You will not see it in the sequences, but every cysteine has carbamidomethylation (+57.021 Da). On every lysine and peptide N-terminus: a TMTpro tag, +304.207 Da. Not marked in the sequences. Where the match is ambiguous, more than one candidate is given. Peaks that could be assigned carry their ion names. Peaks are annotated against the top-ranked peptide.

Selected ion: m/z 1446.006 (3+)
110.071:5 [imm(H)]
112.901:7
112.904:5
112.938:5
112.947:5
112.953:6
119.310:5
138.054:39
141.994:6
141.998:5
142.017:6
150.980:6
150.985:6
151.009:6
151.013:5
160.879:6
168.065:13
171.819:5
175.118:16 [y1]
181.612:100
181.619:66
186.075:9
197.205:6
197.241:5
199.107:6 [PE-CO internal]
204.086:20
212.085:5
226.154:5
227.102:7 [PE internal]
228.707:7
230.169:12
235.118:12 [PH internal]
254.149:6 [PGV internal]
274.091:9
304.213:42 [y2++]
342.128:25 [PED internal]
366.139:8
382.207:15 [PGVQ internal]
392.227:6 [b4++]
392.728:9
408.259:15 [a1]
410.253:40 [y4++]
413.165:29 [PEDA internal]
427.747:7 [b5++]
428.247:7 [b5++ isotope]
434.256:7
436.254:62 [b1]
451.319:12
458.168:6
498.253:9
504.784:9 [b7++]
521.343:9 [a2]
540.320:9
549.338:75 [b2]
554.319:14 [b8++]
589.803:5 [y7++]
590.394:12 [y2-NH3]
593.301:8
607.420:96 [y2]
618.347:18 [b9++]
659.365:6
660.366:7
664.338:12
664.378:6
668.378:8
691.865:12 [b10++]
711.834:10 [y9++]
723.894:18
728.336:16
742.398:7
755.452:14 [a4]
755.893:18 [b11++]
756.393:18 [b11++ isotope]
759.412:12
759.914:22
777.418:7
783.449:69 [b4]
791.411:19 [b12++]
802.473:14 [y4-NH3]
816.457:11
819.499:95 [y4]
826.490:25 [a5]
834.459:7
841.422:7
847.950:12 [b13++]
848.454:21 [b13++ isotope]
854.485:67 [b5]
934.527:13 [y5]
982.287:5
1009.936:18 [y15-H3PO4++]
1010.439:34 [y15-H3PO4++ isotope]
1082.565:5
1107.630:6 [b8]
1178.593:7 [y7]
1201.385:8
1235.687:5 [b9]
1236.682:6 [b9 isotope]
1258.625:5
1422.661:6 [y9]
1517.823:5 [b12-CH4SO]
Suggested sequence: MLPHAPGVQM[+15.9949]QAIPEDAIPEES[+79.9663]GDEDEDDPDKR
Posterior probability: 0.99
PTMs: oxidation on M10 and phosphorylation on S22 | Calculated monoisotopic mass: 4334.9846 Da | Explained intensity: 63% | Backbone bonds with an ion: 17 of 32 | Protein match: Histone deacetylase 1 (HDAC1, Q13547) | Species: Homo sapiens | Precursor neutral mass: 4334.996 Da | Residues whose order the peaks leave open: P3-H4, P6-G7, P14-D24, E25-D26, E27-D28, P30-D31

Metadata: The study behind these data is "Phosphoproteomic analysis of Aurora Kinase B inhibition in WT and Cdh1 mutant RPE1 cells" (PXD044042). Origin (species): Homo sapiens. Sample details: strain: RPE1; material: cells; tmt mix: wild type and Cdh1 mutant, barasertib and untreated. Cleavage enzyme: trypsin. The spectra come from Orbitrap Eclipse, and fragmentation was by HCD.